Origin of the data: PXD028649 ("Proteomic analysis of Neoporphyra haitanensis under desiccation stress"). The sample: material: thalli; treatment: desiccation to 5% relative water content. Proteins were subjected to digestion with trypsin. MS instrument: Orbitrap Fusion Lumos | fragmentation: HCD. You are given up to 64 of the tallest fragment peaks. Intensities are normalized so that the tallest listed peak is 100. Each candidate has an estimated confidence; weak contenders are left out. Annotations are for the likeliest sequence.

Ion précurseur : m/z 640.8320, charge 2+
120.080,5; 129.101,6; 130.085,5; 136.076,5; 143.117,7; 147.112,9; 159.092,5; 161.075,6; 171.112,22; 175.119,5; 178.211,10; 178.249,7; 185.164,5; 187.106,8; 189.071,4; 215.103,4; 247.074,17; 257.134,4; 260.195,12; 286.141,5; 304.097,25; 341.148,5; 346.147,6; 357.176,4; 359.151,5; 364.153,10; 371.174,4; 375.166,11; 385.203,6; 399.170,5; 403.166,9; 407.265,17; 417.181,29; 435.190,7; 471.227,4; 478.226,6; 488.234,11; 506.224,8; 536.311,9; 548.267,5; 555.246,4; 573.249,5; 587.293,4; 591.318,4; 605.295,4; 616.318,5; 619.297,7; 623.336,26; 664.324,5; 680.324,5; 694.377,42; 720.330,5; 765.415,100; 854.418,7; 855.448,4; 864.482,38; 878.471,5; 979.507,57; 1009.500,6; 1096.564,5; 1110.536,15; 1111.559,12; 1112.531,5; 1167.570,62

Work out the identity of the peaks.
y1: 147.11
y2: 260.20
y3: 407.27
y4: 536.31
y5: 623.34
y6: 694.38
y7: 765.42
y8: 864.48
y9: 979.51
y10: 1110.54
y11: 1167.57
b2: 171.11
b4: 417.18
b6: 587.29
y1-H2O: 129.10
y1-NH3: 130.09
b4-H2O: 399.17
a2: 143.12
GM-CO internal: 161.08
DV-CO internal: 187.11
GM internal: 189.07
DV internal: 215.10
MD internal: 247.07
DVA internal: 286.14
GMD internal: 304.10
DVAA internal: 357.18
SEF internal: 364.15
GMDV internal: 403.17
ASEF internal: 435.19
immonium F: 120.08

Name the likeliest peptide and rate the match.
IGMDVAASEFLK (confident)

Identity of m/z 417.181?
m/z: 417.181 | Ion: b4 | Description: the first 4 residues (IGMD), charge 1+

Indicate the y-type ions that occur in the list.
y1, y2, y3, y4, y5, y6, y7, y8, y9, y10 and y11.

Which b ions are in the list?
b2, b4 and b6.

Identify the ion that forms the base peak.
The ion y7 gives the peak at m/z 765.415; it corresponds to the last 7 residues (AASEFLK), charge 1+.